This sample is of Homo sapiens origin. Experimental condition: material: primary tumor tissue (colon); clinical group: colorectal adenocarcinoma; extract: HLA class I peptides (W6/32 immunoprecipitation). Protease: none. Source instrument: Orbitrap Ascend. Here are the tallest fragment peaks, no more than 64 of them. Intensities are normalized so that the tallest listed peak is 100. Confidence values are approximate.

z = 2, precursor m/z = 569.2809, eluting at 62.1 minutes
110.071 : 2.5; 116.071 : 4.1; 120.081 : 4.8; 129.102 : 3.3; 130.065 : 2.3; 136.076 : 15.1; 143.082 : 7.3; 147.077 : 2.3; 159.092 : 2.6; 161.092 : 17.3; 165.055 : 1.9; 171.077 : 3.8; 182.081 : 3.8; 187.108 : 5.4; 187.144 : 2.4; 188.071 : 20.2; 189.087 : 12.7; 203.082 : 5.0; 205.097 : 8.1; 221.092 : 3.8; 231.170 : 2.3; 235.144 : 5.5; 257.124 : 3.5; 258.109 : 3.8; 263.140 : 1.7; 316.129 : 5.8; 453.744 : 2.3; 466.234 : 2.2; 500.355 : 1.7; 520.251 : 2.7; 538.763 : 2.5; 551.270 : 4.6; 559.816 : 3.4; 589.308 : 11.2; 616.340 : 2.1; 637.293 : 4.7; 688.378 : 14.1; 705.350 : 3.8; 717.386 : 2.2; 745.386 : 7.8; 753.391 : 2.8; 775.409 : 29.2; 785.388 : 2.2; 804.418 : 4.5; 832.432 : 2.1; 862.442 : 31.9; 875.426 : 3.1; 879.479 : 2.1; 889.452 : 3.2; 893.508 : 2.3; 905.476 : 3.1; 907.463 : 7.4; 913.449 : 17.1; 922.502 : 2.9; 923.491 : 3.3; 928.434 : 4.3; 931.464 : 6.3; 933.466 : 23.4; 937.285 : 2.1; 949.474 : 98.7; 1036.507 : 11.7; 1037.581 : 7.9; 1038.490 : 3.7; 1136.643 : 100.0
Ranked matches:
1. TSSSSVRVEW, probability 99%
Modified residues: none | Formula: C48H76N14O18 | Calculated mass: 1136.5462 Da | Intensity explained: 50% | Backbone bonds with an ion: 9 of 9 | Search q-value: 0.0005 | Protein match: CDGSH iron-sulfur domain-containing protein 1 (CISD1, Q9NZ45) | Residues: 4-13 | Species: Homo sapiens | Neutral mass: 1136.547 Da
Peak annotations: 159.092 imm. W, 161.092 a2, 171.077 b2-H2O, 187.108 SV internal, 189.087 b2, 205.097 y1, 258.109 b3-H2O, 316.129 y2-H2O, 466.234 y8-H2O^2, 589.308 y4, 688.378 y5, 705.350 b7, 775.409 y6, 804.418 b8, 862.442 y7, 931.464 y8-H2O, 933.466 b9, 949.474 y8, 1036.507 y9